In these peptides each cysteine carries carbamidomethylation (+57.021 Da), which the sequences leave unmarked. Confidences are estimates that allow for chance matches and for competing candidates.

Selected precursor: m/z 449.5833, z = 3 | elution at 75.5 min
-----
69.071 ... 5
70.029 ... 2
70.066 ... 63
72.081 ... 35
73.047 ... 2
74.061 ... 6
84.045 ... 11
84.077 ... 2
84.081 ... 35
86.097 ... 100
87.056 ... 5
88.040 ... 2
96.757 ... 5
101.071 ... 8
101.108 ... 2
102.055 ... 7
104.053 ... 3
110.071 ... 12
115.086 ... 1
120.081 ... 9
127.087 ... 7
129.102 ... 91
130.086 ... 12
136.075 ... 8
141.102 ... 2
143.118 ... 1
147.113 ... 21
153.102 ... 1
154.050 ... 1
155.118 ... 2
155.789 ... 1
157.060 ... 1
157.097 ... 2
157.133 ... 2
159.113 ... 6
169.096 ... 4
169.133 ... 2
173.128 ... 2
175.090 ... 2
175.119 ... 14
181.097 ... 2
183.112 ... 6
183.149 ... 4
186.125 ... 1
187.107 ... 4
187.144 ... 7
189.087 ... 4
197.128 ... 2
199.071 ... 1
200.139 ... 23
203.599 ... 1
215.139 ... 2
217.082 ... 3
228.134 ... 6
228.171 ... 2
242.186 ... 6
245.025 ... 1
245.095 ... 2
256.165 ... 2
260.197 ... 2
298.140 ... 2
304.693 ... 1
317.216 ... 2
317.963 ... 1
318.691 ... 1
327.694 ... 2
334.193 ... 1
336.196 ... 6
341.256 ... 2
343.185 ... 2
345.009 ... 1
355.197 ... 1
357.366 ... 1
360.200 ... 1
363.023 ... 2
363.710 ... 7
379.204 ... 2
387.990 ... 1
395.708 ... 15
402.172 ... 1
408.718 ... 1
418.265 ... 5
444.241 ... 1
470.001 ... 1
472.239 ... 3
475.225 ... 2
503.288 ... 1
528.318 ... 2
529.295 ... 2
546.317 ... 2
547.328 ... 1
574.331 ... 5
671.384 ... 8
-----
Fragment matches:
immonium P 70.07
immonium V 72.08
y_1^2 74.06
immonium E-H2O 84.05
immonium K-NH3 84.08
immonium L/I 86.10
immonium Q 101.07
immonium K 101.11
immonium E 102.06
immonium M 104.05
y_1-H2O 129.10
y_1-NH3 130.09
y_1 147.11
y_3^2 159.11
VS-H2O internal 169.10
VS internal 187.11
SE-CO internal 189.09
SE-H2O internal 199.07
SE internal 217.08
KV internal 228.17
b_2 242.19
PM(ox) internal 245.10
y_2 260.20
y_3 317.22
b_6-H2O^2 318.69
b_6^2 327.69
b_3 341.26
y_7-CH4SO^2 363.71
y_7^2 395.71
y_4 418.27
y_5-H2O 528.32
y_5-NH3 529.30
Hits:
#1 IKVSEPM(ox)QTGIK [firm]
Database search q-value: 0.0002; From protein: ATP synthase subunit alpha (TRIADDRAFT_63713, B3RR48); Neutral mass: 1345.728 Da; Order not fixed by the main ion series: I1-K2, S4-E5, M7-Q8

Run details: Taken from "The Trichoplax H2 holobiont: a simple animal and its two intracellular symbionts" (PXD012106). Derived from Trichoplax sp. H2. Conditions of this sample: material: whole animals. Digestion of the proteins employed trypsin. These are HCD spectra acquired on Q Exactive.